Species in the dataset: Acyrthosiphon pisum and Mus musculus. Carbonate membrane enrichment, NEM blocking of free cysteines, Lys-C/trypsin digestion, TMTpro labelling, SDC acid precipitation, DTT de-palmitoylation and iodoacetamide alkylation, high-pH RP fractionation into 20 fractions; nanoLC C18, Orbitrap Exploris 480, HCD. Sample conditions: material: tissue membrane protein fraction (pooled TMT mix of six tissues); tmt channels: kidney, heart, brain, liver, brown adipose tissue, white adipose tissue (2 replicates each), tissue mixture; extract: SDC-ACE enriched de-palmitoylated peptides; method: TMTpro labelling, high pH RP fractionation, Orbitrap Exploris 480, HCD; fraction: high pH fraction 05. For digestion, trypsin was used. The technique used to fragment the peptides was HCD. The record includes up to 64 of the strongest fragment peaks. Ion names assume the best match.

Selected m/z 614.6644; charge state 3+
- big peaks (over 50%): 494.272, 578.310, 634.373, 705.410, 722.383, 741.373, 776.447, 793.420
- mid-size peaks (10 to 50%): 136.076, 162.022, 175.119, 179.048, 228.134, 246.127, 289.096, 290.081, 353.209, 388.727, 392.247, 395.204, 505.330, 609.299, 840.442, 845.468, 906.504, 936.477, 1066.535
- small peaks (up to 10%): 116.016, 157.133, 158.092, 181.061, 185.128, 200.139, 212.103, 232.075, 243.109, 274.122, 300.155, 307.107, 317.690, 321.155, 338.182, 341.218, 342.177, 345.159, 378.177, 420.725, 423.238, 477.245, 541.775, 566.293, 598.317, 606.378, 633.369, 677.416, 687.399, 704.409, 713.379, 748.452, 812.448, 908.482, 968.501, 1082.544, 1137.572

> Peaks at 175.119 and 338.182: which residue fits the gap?
The step is 163.063; tyrosine (Y) has residue mass 163.063 and matches it.

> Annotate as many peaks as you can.
* 175.12 = y1
* 338.18 = y2
* 395.20 = y3
* 494.27 = y4
* 609.30 = y5
* 722.38 = y6
* 793.42 = y7
* 906.50 = y8
* 1066.54 = y9
* 1137.57 = y10
* 392.25 = b1
* 505.33 = b2
* 634.37 = b3
* 705.41 = b4
* 776.45 = b5
* 936.48 = b6
* 158.09 = y1-NH3
* 321.16 = y2-NH3
* 378.18 = y3-NH3
* 477.25 = y4-NH3
* 687.40 = b4-H2O
* 606.38 = a3
* 677.42 = a4
* 748.45 = a5
* 908.48 = a6
* 157.13 = internal LA-CO
* 185.13 = internal LA
* 232.08 = internal AC(cam)
* 246.13 = internal C(cam)L-CO
* 274.12 = internal C(cam)L
* 300.16 = internal ALD
* 345.16 = internal AC(cam)L
* 136.08 = immonium Y

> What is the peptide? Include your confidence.
(tmtpro)-SLEAAC(cam)LALDVGYR (high, 99%)

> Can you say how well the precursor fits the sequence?
Calculation gives m/z 614.6632, hence an error of +2.0 ppm.

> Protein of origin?
Aldo-keto reductase family 1 member C13 (Akr1c13, Q8VC28, Mus musculus), residues 34 to 47 (other genes whose proteins hold it: 1).

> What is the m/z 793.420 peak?
Ion y7 is the peak at m/z 793.420: the last 7 residues (ALDVGYR), charge 1+.